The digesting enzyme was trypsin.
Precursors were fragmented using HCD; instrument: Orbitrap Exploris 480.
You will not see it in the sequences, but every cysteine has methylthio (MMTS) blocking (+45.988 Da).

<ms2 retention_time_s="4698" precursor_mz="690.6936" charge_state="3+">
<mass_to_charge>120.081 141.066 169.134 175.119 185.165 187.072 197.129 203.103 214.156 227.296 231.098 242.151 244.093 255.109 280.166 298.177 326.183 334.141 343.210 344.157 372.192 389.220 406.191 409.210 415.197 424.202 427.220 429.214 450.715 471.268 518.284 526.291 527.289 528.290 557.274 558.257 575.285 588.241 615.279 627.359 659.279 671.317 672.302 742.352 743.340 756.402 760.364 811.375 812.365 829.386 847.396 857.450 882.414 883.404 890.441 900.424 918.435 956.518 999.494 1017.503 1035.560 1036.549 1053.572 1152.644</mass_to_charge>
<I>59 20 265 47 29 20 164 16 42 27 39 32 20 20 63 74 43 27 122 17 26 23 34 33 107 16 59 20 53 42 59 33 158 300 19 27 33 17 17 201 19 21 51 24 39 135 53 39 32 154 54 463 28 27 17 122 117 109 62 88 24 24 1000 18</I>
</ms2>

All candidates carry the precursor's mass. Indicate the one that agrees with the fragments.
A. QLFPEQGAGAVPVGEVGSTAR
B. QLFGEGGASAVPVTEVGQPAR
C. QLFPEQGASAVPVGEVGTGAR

Best fit: B
Matched b and y ions stand at 4 for A, 18 for B and 3 for C.

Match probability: 99%
Fragment annotation: 120.08 immonium F, 169.13 internal VP-CO, 175.12 y1, 187.07 internal GE, 197.13 internal VP, 203.10 internal TE-CO, 214.16 a2, 231.10 internal TE, 242.15 b2, 244.09 internal GEG, 280.17 internal PVT-H2O, 298.18 internal PVT, 326.18 y3-NH3, 334.14 internal FGE, 343.21 y3, 372.19 b3-NH3, 389.22 b3, 427.22 internal PVTE, 429.21 b4-NH3, 471.27 y4, 518.28 y10-H2O++, 526.29 internal PVTEV, 527.29 y10++, 528.29 y5, 557.27 b5-H2O, 558.26 b5-NH3, 575.29 b5, 615.28 b6-NH3, 627.36 y6, 671.32 b7-H2O, 672.30 b7-NH3, 742.35 b8-H2O, 743.34 b8-NH3, 756.40 y7, 760.36 b8, 829.39 b9-H2O, 847.40 b9, 857.45 y8, 890.44 a10, 900.42 b10-H2O, 918.44 b10, 956.52 y9, 999.49 b11-H2O, 1017.50 b11, 1035.56 y10-H2O, 1036.55 y10-NH3, 1053.57 y10, 1152.64 y11